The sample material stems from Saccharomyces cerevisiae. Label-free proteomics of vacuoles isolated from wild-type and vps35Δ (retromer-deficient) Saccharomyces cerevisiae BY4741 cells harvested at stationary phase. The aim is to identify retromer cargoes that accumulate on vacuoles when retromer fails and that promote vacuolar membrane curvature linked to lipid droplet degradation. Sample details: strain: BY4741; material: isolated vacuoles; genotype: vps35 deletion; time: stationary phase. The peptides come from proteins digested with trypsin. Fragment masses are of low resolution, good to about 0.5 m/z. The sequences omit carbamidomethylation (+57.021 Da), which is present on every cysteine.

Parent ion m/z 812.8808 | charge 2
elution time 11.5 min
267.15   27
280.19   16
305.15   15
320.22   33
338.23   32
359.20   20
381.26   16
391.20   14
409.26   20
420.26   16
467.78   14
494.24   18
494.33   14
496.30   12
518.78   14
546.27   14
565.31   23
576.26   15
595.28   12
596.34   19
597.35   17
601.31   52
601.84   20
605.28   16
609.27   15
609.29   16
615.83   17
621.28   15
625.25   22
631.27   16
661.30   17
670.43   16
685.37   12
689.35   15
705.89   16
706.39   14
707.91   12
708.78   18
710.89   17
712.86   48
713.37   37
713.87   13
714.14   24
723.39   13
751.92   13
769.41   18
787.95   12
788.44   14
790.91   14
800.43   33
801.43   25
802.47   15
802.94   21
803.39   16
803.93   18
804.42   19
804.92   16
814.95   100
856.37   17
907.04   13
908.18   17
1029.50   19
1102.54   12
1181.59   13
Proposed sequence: SLHADYIGGDTANYK
Probability: 0.99
Modifications: none; Precursor mass error: -3.6 ppm; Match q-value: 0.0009; Cleavage: one end was not made by the enzyme; Order not fixed by the main ion series: D5-I7, G8-D10, T11-A12, N13-K15
Peak assignments:
267.15   27 (?)
280.19   16 (?)
305.15   15 (?)
320.22   33 (b(3)-H2O+)
338.23   32 (b(3)+)
359.20   20 (?)
381.26   16 (a(4)+)
391.20   14 (b(4)-H2O+)
409.26   20 (b(4)+)
420.26   16 (?)
467.78   14 (?)
494.24   18 (?)
494.33   14 (?)
496.30   12 (a(5)+)
518.78   14 (?)
546.27   14 (?)
565.31   23 (?)
576.26   15 (?)
595.28   12 (?)
596.34   19 (y(5)+)
597.35   17 (?)
601.31   52 (b(12)++)
601.84   20 (?)
605.28   16 (?)
609.27   15 (?)
609.29   16 (?)
615.83   17 (?)
621.28   15 (?)
625.25   22 (?)
631.27   16 (?)
661.30   17 (?)
670.43   16 (?)
685.37   12 (?)
689.35   15 (?)
705.89   16 (?)
706.39   14 (?)
707.91   12 (?)
708.78   18 (?)
710.89   17 (?)
712.86   48 (y(13)++)
713.37   37 (?)
713.87   13 (?)
714.14   24 (?)
723.39   13 (?)
751.92   13 (?)
769.41   18 (y(14)++)
787.95   12 (?)
788.44   14 (?)
790.91   14 (?)
800.43   33 (b(7)+)
801.43   25 (?)
802.47   15 (?)
802.94   21 (?)
803.39   16 (?)
803.93   18 (?)
804.42   19 (?)
804.92   16 (?)
814.95   100 (?)
856.37   17 (?)
907.04   13 (?)
908.18   17 (?)
1029.50   19 (b(10)+)
1102.54   12 (?)
1181.59   13 (?)